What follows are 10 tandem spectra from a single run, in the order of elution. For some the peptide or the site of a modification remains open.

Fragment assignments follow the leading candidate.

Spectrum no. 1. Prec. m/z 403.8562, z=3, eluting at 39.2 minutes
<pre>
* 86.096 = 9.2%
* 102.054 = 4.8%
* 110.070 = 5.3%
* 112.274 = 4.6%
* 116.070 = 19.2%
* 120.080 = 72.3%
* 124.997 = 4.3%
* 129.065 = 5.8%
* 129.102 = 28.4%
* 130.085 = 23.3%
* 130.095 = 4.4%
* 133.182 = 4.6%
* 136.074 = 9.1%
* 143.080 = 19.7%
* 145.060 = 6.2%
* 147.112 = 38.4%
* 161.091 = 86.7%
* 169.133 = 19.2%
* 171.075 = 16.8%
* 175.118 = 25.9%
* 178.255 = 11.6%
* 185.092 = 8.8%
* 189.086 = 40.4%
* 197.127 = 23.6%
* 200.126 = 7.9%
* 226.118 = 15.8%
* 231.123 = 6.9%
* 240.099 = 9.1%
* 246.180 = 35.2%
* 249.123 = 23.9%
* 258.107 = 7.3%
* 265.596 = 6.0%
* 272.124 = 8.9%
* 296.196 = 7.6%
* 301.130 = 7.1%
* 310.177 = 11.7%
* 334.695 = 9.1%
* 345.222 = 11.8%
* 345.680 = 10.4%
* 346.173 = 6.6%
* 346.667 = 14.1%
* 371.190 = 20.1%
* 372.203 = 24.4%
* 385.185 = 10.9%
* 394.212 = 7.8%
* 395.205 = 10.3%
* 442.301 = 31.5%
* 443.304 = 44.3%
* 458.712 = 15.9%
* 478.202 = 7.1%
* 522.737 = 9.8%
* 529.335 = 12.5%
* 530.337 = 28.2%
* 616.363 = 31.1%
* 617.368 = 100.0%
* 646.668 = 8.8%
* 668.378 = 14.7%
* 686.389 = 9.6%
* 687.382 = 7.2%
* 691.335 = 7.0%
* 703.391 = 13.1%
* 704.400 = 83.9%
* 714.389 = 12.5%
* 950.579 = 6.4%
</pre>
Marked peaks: none made
Possible peptides: unassigned

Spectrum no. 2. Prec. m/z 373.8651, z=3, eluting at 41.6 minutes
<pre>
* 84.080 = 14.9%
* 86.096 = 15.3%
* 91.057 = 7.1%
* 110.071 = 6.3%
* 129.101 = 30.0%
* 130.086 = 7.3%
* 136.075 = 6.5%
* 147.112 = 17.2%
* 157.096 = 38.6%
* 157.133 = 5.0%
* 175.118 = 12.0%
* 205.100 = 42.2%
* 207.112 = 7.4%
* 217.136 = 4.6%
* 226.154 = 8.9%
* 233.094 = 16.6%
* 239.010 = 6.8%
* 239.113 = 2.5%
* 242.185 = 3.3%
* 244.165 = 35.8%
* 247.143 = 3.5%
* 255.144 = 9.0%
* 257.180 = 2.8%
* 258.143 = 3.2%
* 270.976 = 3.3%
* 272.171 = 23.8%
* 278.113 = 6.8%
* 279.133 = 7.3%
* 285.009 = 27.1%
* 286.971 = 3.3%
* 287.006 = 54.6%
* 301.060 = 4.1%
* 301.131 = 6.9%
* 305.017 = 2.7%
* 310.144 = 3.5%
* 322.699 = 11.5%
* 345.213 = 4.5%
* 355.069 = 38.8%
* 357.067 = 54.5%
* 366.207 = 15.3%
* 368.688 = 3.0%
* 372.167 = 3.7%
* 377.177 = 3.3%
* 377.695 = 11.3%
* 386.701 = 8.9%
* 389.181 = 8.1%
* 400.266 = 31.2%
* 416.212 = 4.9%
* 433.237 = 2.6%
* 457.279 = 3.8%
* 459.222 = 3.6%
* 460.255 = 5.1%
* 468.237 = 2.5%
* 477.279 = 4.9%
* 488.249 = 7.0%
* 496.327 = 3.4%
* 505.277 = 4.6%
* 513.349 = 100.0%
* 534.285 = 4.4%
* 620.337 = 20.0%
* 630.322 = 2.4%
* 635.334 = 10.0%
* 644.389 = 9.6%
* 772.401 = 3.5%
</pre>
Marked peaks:
y1 +K	147.112
y4 +TGQ	433.237
y5 +T	534.285
y6 +T	635.334
y7 +H	772.401
y7²⁺	386.701
y8²⁺ +Y	468.237
y1-H2O	129.101
y1-NH3	130.086
y2-NH3	258.143
y4-NH3	416.212
y7-H2O²⁺	377.695
y8-H2O²⁺	459.222
a2	157.133
Imm-K-NH3	84.080
Imm-L/I	86.096
Imm-H	110.071
Imm-Y	136.075
Possible peptides:
  LAYHTTTGQK (confidence 90%)
Modifications: none
Formula: C49H78N14O16
Precursor error: +1.3 ppm

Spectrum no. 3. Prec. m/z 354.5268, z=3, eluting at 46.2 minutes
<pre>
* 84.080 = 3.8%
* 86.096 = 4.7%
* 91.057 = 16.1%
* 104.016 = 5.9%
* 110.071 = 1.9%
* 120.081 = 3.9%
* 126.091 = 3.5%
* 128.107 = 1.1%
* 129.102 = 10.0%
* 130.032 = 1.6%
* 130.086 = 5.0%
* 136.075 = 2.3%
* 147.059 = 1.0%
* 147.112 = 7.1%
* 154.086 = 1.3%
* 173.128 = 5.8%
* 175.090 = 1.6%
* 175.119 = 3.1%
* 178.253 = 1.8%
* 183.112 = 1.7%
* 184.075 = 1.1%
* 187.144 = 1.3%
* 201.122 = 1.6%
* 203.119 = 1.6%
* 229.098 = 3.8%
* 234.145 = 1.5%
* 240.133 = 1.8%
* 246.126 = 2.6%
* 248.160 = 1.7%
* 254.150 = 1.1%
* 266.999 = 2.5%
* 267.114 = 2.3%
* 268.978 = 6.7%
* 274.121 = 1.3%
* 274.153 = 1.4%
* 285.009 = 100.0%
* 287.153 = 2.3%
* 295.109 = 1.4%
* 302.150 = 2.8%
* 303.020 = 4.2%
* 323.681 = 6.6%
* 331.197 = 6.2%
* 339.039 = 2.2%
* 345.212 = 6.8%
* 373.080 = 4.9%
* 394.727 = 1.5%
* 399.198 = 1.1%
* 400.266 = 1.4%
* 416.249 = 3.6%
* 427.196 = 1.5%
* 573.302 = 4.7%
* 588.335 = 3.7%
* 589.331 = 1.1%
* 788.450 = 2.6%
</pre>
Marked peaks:
y1 +K	147.112
y2 +S	234.145
y3 +P	331.197
y5 +EK	588.335
y7 +SI	788.450
y7²⁺	394.727
b2 +C[+71.0371]V	274.121
y1-H2O	129.102
y1-NH3	130.086
a1	147.059
a2	246.126
Imm-K-NH3	84.080
Imm-L/I	86.096
Possible peptides:
  C[+71.0371]VSIEKPSK (confidence 90%)

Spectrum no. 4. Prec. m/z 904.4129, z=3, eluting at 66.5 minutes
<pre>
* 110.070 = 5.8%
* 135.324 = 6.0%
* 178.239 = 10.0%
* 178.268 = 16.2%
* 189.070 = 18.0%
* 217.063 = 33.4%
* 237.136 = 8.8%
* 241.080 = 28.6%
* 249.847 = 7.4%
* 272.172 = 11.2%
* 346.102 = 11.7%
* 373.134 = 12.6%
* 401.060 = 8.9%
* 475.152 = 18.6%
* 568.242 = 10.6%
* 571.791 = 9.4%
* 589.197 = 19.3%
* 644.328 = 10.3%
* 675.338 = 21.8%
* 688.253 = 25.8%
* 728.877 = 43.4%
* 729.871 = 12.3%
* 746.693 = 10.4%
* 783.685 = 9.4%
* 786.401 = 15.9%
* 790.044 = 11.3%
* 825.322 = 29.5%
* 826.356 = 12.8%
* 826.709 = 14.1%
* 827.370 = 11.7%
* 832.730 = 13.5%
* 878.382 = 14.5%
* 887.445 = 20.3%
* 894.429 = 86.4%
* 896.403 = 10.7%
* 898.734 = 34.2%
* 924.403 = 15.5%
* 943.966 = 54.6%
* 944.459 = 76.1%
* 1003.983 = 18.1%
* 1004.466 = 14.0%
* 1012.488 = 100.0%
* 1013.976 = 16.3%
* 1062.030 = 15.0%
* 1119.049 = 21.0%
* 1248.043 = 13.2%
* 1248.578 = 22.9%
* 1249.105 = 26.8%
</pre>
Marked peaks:
y2 +PR	272.172
y10²⁺	571.791
y14²⁺	728.877
y15²⁺ +D	786.401
y17²⁺ +SE	894.429
y18²⁺ +V	943.966
y19²⁺ +H	1012.488
y20²⁺ +V	1062.030
y21²⁺ +N	1119.049
b1 +[+42.0106]-C[+71.0371]	217.063
b2 +E	346.102
b3 +E	475.152
b4 +N	589.197
b5 +V	688.253
b6 +H	825.322
b7 +V	924.403
y19-NH3²⁺	1003.983
a1	189.070
a7	896.403
p-NH3³⁺	898.734
internal VH	237.136
internal EEN	373.134
Imm-H	110.070
y18²⁺+i	944.459
Possible peptides:
  [+42.0106]-C[+71.0371]EENVHVSEDVAGSHGSFTNARPR (confidence 90%)

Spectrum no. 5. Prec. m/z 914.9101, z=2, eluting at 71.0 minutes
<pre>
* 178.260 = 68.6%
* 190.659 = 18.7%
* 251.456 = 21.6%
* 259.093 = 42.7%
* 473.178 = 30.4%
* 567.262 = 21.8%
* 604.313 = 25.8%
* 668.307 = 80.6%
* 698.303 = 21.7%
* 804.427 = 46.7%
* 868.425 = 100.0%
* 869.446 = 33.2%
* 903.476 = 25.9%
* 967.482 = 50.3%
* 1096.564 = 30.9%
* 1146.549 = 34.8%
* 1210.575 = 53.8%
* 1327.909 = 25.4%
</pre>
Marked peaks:
y4	567.262
y5 +T	668.307
y7 +SI	868.425
y8 +V	967.482
y10 +NE	1210.575
b2 +EE	259.093
y5-CH4SO	604.313
y7-CH4SO	804.427
Possible peptides:
  EEMTQNEVSITC[+71.0371]M[+15.9949]VK (confidence 90%)

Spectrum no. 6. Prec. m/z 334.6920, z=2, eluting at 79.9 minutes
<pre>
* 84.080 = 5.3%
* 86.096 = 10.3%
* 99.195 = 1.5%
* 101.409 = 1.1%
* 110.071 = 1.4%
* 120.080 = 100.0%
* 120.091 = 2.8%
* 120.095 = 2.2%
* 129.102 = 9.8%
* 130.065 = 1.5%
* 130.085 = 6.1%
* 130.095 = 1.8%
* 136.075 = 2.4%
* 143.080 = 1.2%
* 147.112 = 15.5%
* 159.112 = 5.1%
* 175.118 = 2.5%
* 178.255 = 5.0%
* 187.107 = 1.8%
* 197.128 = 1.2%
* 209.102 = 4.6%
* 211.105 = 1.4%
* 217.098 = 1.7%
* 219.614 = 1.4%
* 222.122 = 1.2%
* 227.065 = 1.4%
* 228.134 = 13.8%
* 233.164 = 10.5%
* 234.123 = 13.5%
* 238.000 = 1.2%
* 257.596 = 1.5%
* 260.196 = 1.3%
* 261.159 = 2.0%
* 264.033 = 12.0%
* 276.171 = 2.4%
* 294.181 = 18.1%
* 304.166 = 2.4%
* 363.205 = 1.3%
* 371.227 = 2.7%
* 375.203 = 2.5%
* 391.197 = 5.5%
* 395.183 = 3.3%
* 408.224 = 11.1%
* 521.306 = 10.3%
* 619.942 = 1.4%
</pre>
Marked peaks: none made
Possible peptides: no peptide assigned

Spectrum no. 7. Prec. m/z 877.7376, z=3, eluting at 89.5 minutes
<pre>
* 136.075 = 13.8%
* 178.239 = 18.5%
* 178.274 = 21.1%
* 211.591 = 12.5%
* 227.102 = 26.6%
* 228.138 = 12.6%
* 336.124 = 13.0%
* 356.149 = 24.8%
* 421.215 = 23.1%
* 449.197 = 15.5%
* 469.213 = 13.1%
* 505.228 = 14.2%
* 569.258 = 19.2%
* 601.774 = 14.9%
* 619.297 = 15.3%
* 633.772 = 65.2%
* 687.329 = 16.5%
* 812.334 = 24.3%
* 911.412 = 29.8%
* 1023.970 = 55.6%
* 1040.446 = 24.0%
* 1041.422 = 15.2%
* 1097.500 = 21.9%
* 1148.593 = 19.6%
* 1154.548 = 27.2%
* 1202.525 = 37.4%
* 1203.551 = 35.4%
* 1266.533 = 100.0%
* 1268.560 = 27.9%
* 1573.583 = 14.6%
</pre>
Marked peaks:
y6	812.334
y7 +V	911.412
y8 +E	1040.446
y10 +PE	1266.533
y10²⁺	633.772
b3 +YDG	336.124
b4 +I	449.197
y10-CH4SO²⁺	601.774
internal PEE	356.149
internal PEEVN	569.258
Imm-Y	136.075
Possible peptides:
  YDGIVLATM[+15.9949]GAGSLPEEVNETC[+71.0371]M[+15.9949]K (confidence 90%)

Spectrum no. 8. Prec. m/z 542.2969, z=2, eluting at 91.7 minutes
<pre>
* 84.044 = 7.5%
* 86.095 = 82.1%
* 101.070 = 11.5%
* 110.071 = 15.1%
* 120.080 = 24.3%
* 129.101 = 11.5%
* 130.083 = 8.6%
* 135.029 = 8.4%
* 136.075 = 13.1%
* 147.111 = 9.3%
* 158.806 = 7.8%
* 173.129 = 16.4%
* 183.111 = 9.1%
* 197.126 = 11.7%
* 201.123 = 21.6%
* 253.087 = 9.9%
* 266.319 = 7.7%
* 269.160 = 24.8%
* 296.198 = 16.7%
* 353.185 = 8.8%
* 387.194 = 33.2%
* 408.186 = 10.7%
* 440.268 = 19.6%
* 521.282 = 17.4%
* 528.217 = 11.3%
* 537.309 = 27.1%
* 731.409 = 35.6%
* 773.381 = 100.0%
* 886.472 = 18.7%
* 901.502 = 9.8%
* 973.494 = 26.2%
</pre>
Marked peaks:
y1 +K	147.111
y3 +C[+71.0371]S	408.186
y4 +L	521.282
y6 +PI	731.409
b3 +[-17.0265]-QLQ	353.185
y1-H2O	129.101
a1	84.044
a2	197.126
Imm-L/I	86.095
Imm-Q	101.070
Possible peptides:
  [-17.0265]-QLQPILC[+71.0371]SK (confidence 90%)

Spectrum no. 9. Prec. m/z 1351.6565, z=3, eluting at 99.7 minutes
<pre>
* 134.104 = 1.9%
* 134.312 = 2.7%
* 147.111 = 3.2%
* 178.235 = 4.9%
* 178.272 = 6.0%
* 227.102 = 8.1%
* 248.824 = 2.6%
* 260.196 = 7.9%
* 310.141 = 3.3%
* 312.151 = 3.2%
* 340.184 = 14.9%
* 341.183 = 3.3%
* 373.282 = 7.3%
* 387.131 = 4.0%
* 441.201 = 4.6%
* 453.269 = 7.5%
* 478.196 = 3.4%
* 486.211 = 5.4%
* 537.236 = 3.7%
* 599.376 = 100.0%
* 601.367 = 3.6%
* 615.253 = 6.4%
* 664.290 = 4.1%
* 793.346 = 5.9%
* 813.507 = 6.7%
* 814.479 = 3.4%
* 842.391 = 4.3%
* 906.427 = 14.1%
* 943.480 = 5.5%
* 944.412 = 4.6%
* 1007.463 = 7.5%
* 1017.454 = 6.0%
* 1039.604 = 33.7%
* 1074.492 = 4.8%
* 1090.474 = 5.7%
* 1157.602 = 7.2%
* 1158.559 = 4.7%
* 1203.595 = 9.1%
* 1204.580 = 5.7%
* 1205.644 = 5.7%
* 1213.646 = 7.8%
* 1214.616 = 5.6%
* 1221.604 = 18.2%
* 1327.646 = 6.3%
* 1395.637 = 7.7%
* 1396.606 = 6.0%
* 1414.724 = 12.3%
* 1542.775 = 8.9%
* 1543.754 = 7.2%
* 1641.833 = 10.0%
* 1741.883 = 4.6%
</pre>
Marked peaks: none made
Possible peptides: not identified

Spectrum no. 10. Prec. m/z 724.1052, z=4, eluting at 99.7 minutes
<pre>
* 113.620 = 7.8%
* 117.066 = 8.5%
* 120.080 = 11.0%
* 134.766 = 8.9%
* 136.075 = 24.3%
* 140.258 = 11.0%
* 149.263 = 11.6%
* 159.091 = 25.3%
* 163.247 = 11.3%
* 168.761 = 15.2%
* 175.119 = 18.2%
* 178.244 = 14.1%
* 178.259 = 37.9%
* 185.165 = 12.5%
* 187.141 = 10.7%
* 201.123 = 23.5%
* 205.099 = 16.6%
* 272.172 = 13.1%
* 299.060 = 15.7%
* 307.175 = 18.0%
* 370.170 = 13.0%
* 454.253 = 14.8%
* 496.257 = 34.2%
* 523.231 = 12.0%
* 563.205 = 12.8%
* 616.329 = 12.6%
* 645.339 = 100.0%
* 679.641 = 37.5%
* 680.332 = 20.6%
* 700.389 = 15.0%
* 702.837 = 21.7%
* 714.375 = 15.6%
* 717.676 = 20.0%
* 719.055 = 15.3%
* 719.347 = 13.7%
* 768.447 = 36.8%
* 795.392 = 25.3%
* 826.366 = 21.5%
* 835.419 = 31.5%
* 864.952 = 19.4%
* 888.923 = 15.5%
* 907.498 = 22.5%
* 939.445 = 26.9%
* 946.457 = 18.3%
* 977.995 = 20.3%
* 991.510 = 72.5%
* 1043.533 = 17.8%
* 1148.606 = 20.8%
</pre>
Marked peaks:
y1 +R	175.119
y5	645.339
y13²⁺	835.419
y15²⁺ +WV	977.995
y18²⁺ +DLI	1148.606
b7	826.366
b8 +I	939.445
b14²⁺	888.923
b16³⁺ +LM[+15.9949]	679.641
a2	205.099
Imm-Y	136.075
Imm-W	159.091
Possible peptides:
  TMNHNDLIWVHDYHLM[+15.9949]LVPEMLR (confidence 90%)
Modifications: oxidation on M16
Formula: C129H197N35O35S3
Precursor error: +1.5 ppm

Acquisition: Sample conditions: organism: Saccharomyces cerevisiae. Enzymatic digestion was performed using trypsin. Tandem mass spectra were obtained by HCD.